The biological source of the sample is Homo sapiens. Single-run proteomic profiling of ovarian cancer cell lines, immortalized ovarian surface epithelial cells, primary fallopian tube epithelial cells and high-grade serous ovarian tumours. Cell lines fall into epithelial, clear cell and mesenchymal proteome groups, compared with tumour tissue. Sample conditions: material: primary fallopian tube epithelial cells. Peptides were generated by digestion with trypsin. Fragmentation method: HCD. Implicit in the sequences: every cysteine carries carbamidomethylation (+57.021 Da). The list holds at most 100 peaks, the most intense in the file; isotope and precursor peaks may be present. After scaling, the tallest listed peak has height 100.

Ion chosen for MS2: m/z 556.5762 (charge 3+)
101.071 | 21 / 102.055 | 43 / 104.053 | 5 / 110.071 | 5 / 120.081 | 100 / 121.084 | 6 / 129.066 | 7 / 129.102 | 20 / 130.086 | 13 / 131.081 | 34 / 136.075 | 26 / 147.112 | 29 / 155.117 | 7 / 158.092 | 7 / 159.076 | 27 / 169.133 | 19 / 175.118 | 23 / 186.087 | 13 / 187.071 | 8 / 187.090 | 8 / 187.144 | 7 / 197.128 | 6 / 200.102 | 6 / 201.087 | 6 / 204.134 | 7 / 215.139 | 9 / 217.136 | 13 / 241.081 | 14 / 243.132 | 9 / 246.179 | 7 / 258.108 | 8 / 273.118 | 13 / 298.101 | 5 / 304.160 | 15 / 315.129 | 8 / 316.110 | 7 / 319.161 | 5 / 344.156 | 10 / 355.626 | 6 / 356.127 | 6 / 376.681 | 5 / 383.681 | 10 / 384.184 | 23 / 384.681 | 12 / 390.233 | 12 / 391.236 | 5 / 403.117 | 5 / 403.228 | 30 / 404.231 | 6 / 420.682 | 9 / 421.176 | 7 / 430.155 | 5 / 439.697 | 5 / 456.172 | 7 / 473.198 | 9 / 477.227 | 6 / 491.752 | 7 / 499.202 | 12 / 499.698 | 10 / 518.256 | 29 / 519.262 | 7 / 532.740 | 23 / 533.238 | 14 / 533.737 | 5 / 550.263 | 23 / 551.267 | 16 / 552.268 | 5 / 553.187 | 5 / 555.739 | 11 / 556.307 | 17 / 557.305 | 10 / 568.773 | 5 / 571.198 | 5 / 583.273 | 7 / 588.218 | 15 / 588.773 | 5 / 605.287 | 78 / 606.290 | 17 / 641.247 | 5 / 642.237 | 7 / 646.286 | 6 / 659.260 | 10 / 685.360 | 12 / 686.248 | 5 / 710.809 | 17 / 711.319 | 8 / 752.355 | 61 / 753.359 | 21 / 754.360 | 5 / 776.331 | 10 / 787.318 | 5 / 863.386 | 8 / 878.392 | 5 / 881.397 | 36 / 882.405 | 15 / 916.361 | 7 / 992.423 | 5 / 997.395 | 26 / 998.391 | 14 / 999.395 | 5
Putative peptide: SANAEDAQEFSDVER (99%)
Modifications: none; Elemental formula: C67H102N20O30; Precursor mass error: -0.2 ppm; Intensity explained: 56%; Cleavages seen: 13 of 14; Species: Homo sapiens; Observed mass: 1666.707 Da
Peak labels: 120.081 (immonium F), 605.287 (y5+), 752.355 (y6+), 102.055 (immonium E), 881.397 (y7+), 131.081 (a2+), 403.228 (y3+), 518.256 (y4+), 159.076 (b2+), 175.118 (y1+), 753.359 (y6+ 13C), 101.071 (immonium Q), 606.290 (y5+ 13C), 588.218 (b6+), 882.405 (y7+ 13C), 304.160 (y2+), 186.087 (AN internal), 273.118 (b3+), 659.260 (b7+), 344.156 (b4+), 473.198 (b5+), 315.129 (NAE internal), 863.386 (y7-H2O+), 258.108 (QE internal), 187.071 (DA internal), 456.172 (b5-NH3+), 158.092 (y1-NH3+), 519.262 (y4+ 13C), 916.361 (b9+), 642.237 (b7-NH3+), 316.110 (AED internal), 121.084 (immonium F 13C), 201.087 (AE internal), 200.102 (AQ internal), 404.231 (y3+ 13C), 641.247 (b7-H2O+), 298.101 (AED-H2O internal), 787.318 (b8+), 992.423 (y8-NH3+), 376.681 (y6++), 430.155 (NAED internal), 754.360 (y6+ 13C2), 571.198 (b6-NH3+)